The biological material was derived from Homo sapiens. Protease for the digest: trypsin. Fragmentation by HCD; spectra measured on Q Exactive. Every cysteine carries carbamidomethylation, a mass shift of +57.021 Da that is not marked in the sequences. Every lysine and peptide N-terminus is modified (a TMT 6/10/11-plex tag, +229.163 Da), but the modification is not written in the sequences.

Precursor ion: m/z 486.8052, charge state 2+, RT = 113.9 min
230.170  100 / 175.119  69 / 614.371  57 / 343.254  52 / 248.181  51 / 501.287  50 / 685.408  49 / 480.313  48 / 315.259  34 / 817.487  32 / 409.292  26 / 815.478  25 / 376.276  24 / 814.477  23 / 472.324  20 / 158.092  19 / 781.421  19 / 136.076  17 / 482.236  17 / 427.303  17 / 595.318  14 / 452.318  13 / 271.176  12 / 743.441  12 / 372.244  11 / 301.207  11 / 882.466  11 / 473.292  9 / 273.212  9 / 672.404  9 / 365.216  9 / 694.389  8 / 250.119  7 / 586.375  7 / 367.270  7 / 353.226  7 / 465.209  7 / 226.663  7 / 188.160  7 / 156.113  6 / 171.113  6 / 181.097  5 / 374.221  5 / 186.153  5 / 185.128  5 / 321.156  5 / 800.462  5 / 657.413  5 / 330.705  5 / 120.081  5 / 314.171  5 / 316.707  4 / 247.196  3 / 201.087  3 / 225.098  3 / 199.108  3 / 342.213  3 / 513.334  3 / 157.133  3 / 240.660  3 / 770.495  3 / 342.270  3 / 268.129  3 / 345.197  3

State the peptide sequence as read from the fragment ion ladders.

At charge 2+, a precursor m/z of 486.8052 gives a neutral mass of 971.596 Da.

y ions in order from the C-terminus, measured from water plus a proton (19.018):
y1 175.119: +156.101 = R
y 472.324: +297.205 = an open gap
y 672.404: +200.080 = a gap that fits A + E (order open)
Subtracting the last y ion from MH+: 300.20 = A with the terminal +229.16

Take a proton (1.007) as the start and read the b series from the N-terminus:
b1 301.207: +300.200 = A with the terminal +229.16
b2 372.244: +71.037 = A
b3 501.287: +129.043 = E
b4 614.371: +113.084 = L/I
b5 685.408: +71.037 = A
From the last b ion to the whole peptide (MH+, less water): 269.18 = a gap that fits L/I + R (order open)

Across the two ladders, b 685.408 to the complement of y 175.119: 113.08 = L/I

So the match is AAELALR, and its mass works out to 971.597 Da. Note that the steps do not separate L from I.

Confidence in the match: 95%
Explained peaks:
| m/z | ion |
|---|---|
| 158.092 | y1-NH3 |
| 175.119 | y1 |
| 230.170 | tag ion |
| 271.176 | y2-NH3 |
| 273.212 | a1 |
| 301.207 | b1 |
| 314.171 | int. AEL |
| 342.213 | y3-NH3 |
| 372.244 | b2 |
| 472.324 | y4 |
| 473.292 | a3 |
| 501.287 | b3 |
| 586.375 | a4 |
| 614.371 | b4 |
| 657.413 | a5 |
| 672.404 | y6 |
| 685.408 | b5 |